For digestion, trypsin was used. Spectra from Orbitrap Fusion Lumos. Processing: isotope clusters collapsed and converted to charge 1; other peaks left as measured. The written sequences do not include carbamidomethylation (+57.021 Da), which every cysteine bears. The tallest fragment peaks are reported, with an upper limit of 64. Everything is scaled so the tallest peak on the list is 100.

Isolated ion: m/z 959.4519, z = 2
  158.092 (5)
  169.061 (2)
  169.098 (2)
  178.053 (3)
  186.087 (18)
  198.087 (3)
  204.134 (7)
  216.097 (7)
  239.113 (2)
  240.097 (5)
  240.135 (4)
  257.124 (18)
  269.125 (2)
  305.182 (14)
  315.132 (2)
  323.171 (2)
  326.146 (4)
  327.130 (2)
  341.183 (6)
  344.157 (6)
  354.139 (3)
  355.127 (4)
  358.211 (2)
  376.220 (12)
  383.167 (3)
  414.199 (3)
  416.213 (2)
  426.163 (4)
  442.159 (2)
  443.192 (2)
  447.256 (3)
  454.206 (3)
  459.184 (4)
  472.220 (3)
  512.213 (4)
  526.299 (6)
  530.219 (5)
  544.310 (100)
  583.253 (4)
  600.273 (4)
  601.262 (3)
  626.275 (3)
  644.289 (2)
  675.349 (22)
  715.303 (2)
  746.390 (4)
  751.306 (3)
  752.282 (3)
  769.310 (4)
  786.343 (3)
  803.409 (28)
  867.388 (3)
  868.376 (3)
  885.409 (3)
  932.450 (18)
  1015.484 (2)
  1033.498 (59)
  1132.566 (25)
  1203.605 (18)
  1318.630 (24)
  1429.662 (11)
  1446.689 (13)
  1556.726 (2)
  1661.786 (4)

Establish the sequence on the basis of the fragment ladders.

Precursor m/z 959.4519 at 2+ works out to 1916.889 Da neutral mass.

y ladder (C-terminus first), start = water + proton (19.018):
y2 204.134: +185.116 = perhaps G + K (order unknown)
y3 305.182: +101.048 = T
y4 376.220: +71.038 = A
y5 447.256: +71.036 = A
y6 544.310: +97.054 = P
y7 675.349: +131.039 = M
y8 746.390: +71.041 = A
y9 803.409: +57.019 = G
y10 932.450: +129.041 = E
y11 1033.498: +101.048 = T
y12 1132.566: +99.068 = V
y13 1203.605: +71.039 = A
y14 1318.630: +115.025 = D
y15 1446.689: +128.059 = Q
y17 1661.786: +215.097 = perhaps N + T, or Q + S (order unknown)
From the last y ion up to MH+: 256.11 = tentatively Q + Q

b series from the N-terminal end, starting value H+ (1.007):
b2 186.087: +185.080 = perhaps A + N, or G + Q (order unknown)
b3 257.124: +71.037 = A
b4 344.157: +87.033 = S
b5 472.220: +128.063 = Q
b6 600.273: +128.053 = Q
b7 715.303: +115.030 = D
b8 786.343: +71.040 = A
b9 885.409: +99.066 = V

Result: <185.080>ASQQDAVTEGAMPAAT<185.116>, incomplete where a mass is shown.

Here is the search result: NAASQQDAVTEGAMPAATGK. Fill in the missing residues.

Gap 185.080 -> NA (185.080)
Gap 185.116 -> GK (185.116)
Its calculated mass is 1916.890 Da, and the precursor gives 1916.889.

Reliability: very strong, 99%
What each peak is: {"158.092": "a2", "169.061": "b2-NH3", "169.098": "internal-PA", "186.087": "b2", "198.087": "internal-SQ-H2O", "204.134": "y2", "216.097": "internal-SQ", "239.113": "b3-H2O", "240.097": "b3-NH3", "240.135": "internal-PAA", "257.124": "b3", "305.182": "y3", "315.132": "internal-QDA", "326.146": "b4-H2O", "327.130": "b4-NH3", "341.183": "internal-PAAT", "344.157": "b4", "358.211": "y4-H2O", "376.220": "y4", "414.199": "internal-QDAV", "443.192": "internal-QQDA", "447.256": "y5", "454.206": "b5-H2O", "459.184": "internal-SQQD", "472.220": "b5", "526.299": "y6-H2O", "544.310": "y6", "583.253": "b6-NH3", "600.273": "b6", "675.349": "y7", "715.303": "b7", "746.390": "y8", "769.310": "b8-NH3", "786.343": "b8", "803.409": "y9", "867.388": "b9-H2O", "868.376": "b9-NH3", "885.409": "b9", "932.450": "y10", "1015.484": "y11-H2O", "1033.498": "y11", "1132.566": "y12", "1203.605": "y13", "1318.630": "y14", "1429.662": "y15-NH3", "1446.689": "y15", "1556.726": "y16-H2O", "1661.786": "y17"}